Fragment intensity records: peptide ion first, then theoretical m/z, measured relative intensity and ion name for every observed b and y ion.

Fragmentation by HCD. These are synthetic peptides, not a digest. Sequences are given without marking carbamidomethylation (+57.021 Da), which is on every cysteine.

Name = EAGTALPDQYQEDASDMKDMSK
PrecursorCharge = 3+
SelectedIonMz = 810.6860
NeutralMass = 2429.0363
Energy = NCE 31
147.113 26 [y_1]
201.087 16 [b_2]
234.145 19 [y_2]
258.108 9 [b_3]
359.156 8 [b_4]
365.185 8 [y_3]
430.193 8 [b_5]
480.212 12 [y_4]
543.277 7 [b_6]
608.307 12 [y_5]
739.348 17 [y_6]
838.351 17 [y_14²⁺]
941.407 18 [y_8]
944.390 100 [y_16²⁺]
1000.932 23 [y_17²⁺]
1012.444 15 [y_9]
1036.451 6 [y_18²⁺]
1115.486 7 [y_20²⁺]
1127.471 17 [y_10]
1384.572 19 [y_12]
END

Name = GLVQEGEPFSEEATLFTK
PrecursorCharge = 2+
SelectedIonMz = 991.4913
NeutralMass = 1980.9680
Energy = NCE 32
147.113 16 [y_1]
171.113 27 [b_2]
248.160 15 [y_2]
270.181 18 [b_3]
395.229 13 [y_3]
508.313 9 [y_4]
609.361 20 [y_5]
635.322 13 [y_11²⁺]
680.398 20 [y_6]
809.440 13 [y_7]
1025.515 15 [y_9]
1269.636 100 [y_11]
1455.700 36 [y_13]
1584.743 14 [y_14]
END

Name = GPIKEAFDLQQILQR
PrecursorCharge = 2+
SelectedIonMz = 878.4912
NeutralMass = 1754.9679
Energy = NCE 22
175.119 44 [y_1]
268.166 22 [b_3]
303.178 46 [y_2]
396.261 50 [b_4]
416.262 71 [y_3]
525.303 60 [b_5]
529.346 13 [y_4]
596.340 66 [b_6]
657.404 38 [y_5]
743.409 51 [b_7]
744.912 94 [y_12²⁺]
785.463 49 [y_6]
849.981 10 [y_14²⁺]
858.436 88 [b_8]
898.547 100 [y_7]
971.520 44 [b_9]
1013.574 69 [y_8]
1099.578 28 [b_10]
1160.642 77 [y_9]
1227.637 12 [b_11]
1231.679 64 [y_10]
1340.721 35 [b_12]
1360.722 58 [y_11]
1453.805 28 [b_13]
1581.864 24 [b_14]
END

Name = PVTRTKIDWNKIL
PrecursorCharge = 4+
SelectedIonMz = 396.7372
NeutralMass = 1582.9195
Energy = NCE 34
132.102 100 [y_1]
197.128 28 [b_2]
227.642 4 [b_4²⁺]
245.186 13 [y_2]
266.173 2 [b_7³⁺]
278.166 3 [b_5²⁺]
298.176 2 [b_3]
304.515 11 [b_8³⁺]
342.214 18 [b_6²⁺]
366.542 4 [b_9³⁺]
373.281 14 [y_3]
398.756 21 [b_7²⁺]
404.556 4 [b_10³⁺]
454.277 7 [b_4]
456.269 38 [b_8²⁺]
496.296 3 [y_12³⁺]
549.309 20 [b_9²⁺]
555.325 7 [b_5]
606.330 15 [b_10²⁺]
670.378 6 [b_11²⁺]
683.420 31 [b_6]
796.504 17 [b_7]
911.531 22 [b_8]
1097.610 7 [b_9]
1211.653 2 [b_10]
END